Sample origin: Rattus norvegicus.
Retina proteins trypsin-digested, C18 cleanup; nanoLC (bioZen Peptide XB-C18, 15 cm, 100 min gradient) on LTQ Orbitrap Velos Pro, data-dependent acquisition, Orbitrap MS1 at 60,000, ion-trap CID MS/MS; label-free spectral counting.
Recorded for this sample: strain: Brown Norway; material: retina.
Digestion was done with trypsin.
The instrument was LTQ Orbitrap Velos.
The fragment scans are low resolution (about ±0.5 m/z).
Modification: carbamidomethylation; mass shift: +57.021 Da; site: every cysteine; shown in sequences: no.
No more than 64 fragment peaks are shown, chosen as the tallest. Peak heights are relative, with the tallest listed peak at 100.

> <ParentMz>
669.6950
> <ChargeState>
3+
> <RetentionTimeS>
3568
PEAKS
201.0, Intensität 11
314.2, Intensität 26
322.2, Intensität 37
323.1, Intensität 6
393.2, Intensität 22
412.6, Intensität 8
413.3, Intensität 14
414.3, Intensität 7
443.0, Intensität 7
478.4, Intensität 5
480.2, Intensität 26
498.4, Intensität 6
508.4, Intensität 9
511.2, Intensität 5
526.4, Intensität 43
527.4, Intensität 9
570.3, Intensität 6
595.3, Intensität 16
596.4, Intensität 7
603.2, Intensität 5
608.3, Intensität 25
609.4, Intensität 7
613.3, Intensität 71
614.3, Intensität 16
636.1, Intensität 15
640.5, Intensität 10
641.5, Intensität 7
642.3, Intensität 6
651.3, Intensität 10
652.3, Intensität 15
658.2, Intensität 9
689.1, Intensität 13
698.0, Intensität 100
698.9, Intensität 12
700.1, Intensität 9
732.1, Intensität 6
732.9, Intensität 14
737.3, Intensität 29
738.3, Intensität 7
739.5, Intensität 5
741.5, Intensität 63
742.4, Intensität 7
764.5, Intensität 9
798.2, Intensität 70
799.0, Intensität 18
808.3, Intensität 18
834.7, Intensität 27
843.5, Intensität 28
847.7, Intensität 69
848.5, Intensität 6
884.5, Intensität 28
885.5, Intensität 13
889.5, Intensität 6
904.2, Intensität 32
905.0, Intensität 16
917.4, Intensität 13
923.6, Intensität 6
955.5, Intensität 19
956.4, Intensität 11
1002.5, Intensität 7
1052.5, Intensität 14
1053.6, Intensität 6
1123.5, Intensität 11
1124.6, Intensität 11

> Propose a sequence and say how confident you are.
SLIVLSGPWVAFEQSAFR
Match confidence: 0.99
Other contenders: none close

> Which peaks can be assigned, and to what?
| m/z | ion |
|---|---|
| 322.2 | y2 |
| 393.2 | y3 |
| 480.2 | y4 |
| 608.3 | y5 |
| 737.3 | y6 |
| 884.5 | y7 |
| 955.5 | y8 |
| 478.4 | y8(2+) |
| 698.0 | y12(2+) |
| 741.5 | y13(2+) |
| 798.2 | y14(2+) |
| 847.7 | y15(2+) |
| 904.2 | y16(2+) |
| 201.0 | b2 |
| 314.2 | b3 |
| 413.3 | b4 |
| 526.4 | b5 |
| 613.3 | b6 |
| 1052.5 | b10 |
| 1123.5 | b11 |
| 636.1 | b12(2+) |
| 764.5 | b14(2+) |
| 808.3 | b15(2+) |
| 843.5 | b16(2+) |
| 917.4 | b17(2+) |
| 508.4 | b5-18 |
| 595.3 | b6-18 |
| 652.3 | b7-18 |
| 498.4 | a5 |
| 527.4 | b5+i |
| 596.4 | b6-18+i |
| 609.4 | y5+i |
| 614.3 | b6+i |
| 738.3 | y6+i |
| 885.5 | y7+i |
| 956.4 | y8+i |
| 1053.6 | b10+i |